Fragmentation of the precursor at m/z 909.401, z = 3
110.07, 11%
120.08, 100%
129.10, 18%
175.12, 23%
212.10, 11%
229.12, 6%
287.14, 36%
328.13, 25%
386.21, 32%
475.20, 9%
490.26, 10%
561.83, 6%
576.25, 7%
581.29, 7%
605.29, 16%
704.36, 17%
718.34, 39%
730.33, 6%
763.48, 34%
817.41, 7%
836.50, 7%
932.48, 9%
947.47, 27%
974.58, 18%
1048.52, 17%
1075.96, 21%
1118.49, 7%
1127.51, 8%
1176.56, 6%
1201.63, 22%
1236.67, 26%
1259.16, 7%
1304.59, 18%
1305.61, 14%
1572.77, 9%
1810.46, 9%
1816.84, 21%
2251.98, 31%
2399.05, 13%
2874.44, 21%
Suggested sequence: C[Pyro-carbamidomethyl]ALFTDDEEMKVEQTEVHMQFR 40%
Peaks accounted for:
H immonium	110.07
F immonium	120.08
y1	175.12
VE internal	229.12
b3	328.13
b4	475.20
b5	576.25
y4	581.29
y5	718.34
y6	817.41
y17^2	1075.96
y10	1304.59
y18	2251.98
y19	2399.05

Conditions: Sample source (organism): Trypanosoma brucei. The sample: material: cells; time: bloodstream form. Cleavage enzyme: trypsin. Instrument of acquisition: Q Exactive. Fragments with a clear isotope pattern were recalculated as singly charged ions.